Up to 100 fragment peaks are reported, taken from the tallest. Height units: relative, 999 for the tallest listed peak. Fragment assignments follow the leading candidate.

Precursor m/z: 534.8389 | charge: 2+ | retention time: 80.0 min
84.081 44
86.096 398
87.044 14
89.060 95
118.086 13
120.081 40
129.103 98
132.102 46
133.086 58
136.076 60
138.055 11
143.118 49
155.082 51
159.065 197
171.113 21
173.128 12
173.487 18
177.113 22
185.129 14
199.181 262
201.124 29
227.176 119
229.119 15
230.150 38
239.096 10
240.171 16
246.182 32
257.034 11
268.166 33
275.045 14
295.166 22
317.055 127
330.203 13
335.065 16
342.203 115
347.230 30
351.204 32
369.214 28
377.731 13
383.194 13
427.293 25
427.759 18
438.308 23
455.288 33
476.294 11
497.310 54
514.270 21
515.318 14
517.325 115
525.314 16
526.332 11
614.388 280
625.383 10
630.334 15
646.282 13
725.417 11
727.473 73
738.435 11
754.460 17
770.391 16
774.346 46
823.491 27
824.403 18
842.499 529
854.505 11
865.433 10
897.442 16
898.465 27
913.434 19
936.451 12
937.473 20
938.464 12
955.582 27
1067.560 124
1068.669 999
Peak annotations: 118.086 y1; 246.182 y2; 347.230 y3; 614.388 y6; 727.473 y7; 842.499 y8; 955.582 y9; 227.176 b2; 342.203 b3; 455.288 b4; 823.491 b8; 476.294 b9 2+; 330.203 y3-NH3; 199.181 a2; 427.293 a4; 1068.669 precursor; 143.118 internal-GI-CO; 155.082 internal-PG; 171.113 internal-GI; 201.124 internal-ID-CO; 229.119 internal-ID; 230.150 internal-TK; 268.166 internal-LPG; 369.214 internal-PGIT; 383.194 internal-DLPG; 497.310 internal-PGITK; 84.081 imm. K-NH3; 86.096 imm. L/I
Peptide candidates:
1. LIDLPGITKV | confident
Modified residues: none | Calculated mass: 1067.6590 Da | Precursor mass error: +3.9 ppm | Share of listed intensity explained: 68% | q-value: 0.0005

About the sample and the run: The sample comes from Homo sapiens. Sample details: run type: fraction series; strain: SK-N-MC expressing HLA-A*02:01; material: cells; health: Ewing sarcoma; treatment: untreated; extract: HLA class I peptides (bb7.2 immunoprecipitation); fraction: 8. Proteolytic digestion was not part of the sample preparation. Tandem mass spectra were obtained on Orbitrap Fusion.